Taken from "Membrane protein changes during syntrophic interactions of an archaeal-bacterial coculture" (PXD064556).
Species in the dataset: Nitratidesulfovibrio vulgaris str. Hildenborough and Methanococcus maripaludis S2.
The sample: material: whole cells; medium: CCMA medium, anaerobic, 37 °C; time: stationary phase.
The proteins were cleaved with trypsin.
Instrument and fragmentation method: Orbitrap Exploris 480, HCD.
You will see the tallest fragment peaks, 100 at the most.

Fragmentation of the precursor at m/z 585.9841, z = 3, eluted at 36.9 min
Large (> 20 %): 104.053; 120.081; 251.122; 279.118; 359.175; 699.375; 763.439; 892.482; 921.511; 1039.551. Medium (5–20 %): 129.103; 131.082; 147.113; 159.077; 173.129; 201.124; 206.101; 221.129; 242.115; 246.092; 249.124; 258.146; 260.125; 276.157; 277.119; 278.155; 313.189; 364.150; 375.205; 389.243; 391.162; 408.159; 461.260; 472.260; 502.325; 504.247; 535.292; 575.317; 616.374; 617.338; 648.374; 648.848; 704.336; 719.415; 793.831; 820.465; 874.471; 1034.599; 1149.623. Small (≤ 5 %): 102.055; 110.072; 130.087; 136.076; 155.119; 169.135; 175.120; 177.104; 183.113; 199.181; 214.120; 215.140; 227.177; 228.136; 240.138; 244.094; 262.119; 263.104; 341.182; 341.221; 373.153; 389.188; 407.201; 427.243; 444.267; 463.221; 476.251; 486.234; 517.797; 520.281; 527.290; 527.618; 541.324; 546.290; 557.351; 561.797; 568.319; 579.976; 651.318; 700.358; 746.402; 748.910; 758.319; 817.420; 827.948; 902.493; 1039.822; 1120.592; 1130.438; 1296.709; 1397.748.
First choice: TGTVTFDITTAIKEMK
Confidence: 99%
Mods: none
Elemental formula: C77H130N18O26S
Calculated mass: 1754.9124 Da
Precursor error: +10.3 ppm
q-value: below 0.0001
Protein match: Large ribosomal subunit protein uL1 (rplA, Q727D0)
Residues: 142-157
Taxon: Nitratidesulfovibrio vulgaris
Interpreted peaks:
102.06,Imm-E
104.05,Imm-M
120.08,Imm-F
129.10,y1-H2O
130.09,y1-NH3
131.08,a2
147.11,y1
159.08,b2
240.14,int. GTV-H2O
242.12,b3-H2O
258.15,int. GTV
260.13,b3
278.16,y2
341.18,b4-H2O
364.15,int. TFD
389.19,y3-H2O
407.20,y3
461.26,y8²⁺
463.22,int. VTFD
517.80,y9²⁺
535.29,y4
575.32,y10²⁺
579.98,p-H2O³⁺
648.37,y5
648.85,y11²⁺
699.38,y12²⁺
704.34,b7-H2O
719.42,y6
748.91,y13²⁺
817.42,b8-H2O
820.47,y7
827.95,y15²⁺
921.51,y8
1034.60,y9
1149.62,y10
1296.71,y11
1397.75,y12
Likely interfering peptide: MFEFNLIEK, 2+, precursor 585.80. Ions: y2 276.16, b2 279.12, y3 389.24, b3 408.16, y4 502.33, y5 616.37, y6 763.44, y7 892.48, y8 1039.55